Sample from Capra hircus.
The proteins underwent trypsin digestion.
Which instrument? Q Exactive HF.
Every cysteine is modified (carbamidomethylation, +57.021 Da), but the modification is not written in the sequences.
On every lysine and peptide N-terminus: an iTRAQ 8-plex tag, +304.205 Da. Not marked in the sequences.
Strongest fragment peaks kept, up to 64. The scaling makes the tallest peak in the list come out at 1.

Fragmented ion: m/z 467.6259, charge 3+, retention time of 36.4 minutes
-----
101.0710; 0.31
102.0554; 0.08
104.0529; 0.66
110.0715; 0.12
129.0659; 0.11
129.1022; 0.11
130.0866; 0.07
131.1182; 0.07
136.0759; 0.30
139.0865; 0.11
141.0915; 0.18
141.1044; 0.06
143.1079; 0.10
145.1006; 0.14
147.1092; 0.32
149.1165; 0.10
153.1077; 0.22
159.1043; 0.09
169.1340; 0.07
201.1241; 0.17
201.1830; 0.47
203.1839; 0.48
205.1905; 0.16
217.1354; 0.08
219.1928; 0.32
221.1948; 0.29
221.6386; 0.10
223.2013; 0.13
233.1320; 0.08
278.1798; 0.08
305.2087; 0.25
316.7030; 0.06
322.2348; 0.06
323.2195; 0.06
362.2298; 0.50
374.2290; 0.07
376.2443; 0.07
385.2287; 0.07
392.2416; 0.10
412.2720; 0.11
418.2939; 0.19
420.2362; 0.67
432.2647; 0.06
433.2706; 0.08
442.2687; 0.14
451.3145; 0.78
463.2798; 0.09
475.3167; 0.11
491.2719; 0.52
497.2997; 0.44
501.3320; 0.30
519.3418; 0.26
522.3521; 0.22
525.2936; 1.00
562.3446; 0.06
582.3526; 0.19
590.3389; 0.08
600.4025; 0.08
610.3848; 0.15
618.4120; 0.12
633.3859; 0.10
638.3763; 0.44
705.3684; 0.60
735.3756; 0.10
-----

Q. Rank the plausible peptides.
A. GYILQAK [95%]

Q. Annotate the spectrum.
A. 451.3145 [y1], 522.3521 [y2], 362.2298 [b1], 525.2936 [b2], 638.3763 [b3], 633.3859 [y3-NH3], 497.2997 [a2], 610.3848 [a3], 101.0710 [immonium Q], 136.0759 [immonium Y], 305.2087 [whole tag]

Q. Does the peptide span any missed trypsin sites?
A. None.

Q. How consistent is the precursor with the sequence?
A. The calculated m/z comes out at 467.6289, for an error of -6.4 ppm.